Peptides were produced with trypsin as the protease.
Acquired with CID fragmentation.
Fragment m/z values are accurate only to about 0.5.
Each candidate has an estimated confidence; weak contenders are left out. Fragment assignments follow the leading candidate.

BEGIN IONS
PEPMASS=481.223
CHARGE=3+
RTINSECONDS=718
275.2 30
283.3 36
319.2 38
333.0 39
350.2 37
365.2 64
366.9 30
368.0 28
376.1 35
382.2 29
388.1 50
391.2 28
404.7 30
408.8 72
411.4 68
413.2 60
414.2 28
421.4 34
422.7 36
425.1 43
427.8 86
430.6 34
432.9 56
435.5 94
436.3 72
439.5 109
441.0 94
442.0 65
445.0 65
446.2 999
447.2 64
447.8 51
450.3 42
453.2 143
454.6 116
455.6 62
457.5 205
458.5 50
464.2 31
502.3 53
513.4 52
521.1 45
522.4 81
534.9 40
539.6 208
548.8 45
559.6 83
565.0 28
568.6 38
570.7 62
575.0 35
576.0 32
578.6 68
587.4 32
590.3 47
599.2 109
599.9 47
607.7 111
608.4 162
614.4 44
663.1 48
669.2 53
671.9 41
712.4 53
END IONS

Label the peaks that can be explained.
539.6: y(8)²⁺
607.7: y(9)²⁺ +H
365.2: b(3) +VQH

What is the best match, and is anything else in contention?
VQHHYNSHYEK - 99%

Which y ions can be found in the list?
y8 and y9.

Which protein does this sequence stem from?
Astrotactin-2 (Astn2, Q80Z10, Mus musculus), residues 1249 to 1259; number of other genes with the same peptide: 3.

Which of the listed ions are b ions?
b3.

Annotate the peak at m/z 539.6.
For m/z 539.6, the assignment is y(8)²⁺: the last 8 residues (HYNSHYEK), charge 2+.